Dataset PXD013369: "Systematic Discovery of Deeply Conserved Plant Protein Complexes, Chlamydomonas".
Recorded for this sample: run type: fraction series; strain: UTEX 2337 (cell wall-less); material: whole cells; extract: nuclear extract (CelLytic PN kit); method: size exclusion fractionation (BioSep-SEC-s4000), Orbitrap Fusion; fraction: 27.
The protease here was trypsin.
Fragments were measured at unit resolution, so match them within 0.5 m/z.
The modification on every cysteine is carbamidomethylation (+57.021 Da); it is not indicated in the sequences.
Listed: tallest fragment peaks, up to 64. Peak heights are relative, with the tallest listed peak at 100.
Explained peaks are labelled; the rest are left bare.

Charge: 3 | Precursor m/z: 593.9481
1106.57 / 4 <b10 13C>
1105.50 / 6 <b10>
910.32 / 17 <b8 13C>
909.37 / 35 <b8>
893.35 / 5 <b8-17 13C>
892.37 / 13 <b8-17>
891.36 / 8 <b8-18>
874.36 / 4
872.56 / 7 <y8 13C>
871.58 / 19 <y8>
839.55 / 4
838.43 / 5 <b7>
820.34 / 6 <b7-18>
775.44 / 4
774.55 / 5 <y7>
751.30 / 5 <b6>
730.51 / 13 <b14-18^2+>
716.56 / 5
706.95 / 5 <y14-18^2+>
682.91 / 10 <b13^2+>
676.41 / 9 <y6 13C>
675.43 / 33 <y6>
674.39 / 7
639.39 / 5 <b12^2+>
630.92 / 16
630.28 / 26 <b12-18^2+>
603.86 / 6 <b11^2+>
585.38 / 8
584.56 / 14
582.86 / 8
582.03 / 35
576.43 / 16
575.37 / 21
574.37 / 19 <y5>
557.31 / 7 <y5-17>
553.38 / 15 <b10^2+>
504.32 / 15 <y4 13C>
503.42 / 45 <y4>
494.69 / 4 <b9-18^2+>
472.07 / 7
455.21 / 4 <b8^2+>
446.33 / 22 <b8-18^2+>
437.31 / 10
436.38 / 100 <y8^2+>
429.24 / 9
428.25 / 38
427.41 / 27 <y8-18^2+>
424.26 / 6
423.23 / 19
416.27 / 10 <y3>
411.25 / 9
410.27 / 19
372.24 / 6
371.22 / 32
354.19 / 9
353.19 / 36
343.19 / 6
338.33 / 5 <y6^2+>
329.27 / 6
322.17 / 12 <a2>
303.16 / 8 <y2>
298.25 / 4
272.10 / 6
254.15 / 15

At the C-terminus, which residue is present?
Arginine, R.

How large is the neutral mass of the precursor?
1778.822 Da = 3 × (m/z − 1.00728).

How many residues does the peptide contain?
Its length is 16 residues.

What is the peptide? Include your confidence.
WYDNGDSAPVTASLQR
Assignment confidence: 99%
Could also be: none

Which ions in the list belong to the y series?
y2, y3, y4, y5, y6, y7 and y8.